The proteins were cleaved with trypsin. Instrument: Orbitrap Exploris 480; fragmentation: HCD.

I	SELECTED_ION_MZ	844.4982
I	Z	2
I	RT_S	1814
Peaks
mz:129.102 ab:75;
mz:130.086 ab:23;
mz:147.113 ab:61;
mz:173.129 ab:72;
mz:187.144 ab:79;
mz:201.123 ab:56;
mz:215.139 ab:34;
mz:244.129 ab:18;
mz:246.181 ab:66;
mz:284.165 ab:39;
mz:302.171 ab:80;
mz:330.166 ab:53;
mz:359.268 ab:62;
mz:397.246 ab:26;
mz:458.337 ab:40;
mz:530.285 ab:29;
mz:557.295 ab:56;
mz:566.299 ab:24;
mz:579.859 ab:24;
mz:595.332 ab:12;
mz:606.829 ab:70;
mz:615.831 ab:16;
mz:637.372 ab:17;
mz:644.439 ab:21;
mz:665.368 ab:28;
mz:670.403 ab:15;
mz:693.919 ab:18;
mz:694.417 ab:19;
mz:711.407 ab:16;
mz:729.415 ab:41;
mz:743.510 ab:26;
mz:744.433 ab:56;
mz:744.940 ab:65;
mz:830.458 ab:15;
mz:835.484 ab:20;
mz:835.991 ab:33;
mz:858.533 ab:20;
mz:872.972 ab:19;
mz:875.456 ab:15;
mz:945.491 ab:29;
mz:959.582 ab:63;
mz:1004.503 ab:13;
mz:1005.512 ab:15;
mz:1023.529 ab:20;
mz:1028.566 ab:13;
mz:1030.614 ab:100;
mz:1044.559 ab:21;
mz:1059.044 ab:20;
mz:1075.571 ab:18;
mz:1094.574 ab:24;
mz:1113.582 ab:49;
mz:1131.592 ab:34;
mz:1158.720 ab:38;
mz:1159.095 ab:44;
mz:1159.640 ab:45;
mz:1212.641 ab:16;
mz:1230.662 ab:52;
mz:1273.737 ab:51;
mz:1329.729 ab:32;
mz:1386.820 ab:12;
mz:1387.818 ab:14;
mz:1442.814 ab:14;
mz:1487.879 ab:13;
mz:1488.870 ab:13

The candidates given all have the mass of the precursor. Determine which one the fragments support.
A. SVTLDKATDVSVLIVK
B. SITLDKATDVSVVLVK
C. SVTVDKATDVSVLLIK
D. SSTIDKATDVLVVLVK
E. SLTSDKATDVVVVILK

B, i.e. SITLDKATDVSVVLVK.

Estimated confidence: confident
Assignments:
129.102: y1-H2O
130.086: y1-NH3
147.113: y1
173.129: a2
187.144: internal IT-CO
201.123: b2
215.139: internal IT
244.129: internal DK
246.181: y2
284.165: b3-H2O
302.171: b3
330.166: internal TLD
359.268: y3
397.246: b4-H2O
458.337: y4
530.285: b5
557.295: b11-H2O++
566.299: b11++
579.859: y11++
606.829: b12-H2O++
615.831: b12++
637.372: y12++
644.439: y6
665.368: b13++
693.919: y13++
694.417: y13++ isotope
711.407: b7-H2O
729.415: b7
743.510: y7
744.433: y14++
744.940: y14++ isotope
830.458: b8
835.484: prec-H2O++
835.991: prec-NH3++
858.533: y8
945.491: b9
959.582: y9
1030.614: y10
1044.559: b10
1113.582: b11-H2O
1131.592: b11
1158.720: y11
1212.641: b12-H2O
1230.662: b12
1273.737: y12
1329.729: b13
1386.820: y13
1387.818: y13 isotope
1442.814: b14
1487.879: y14
1488.870: y14 isotope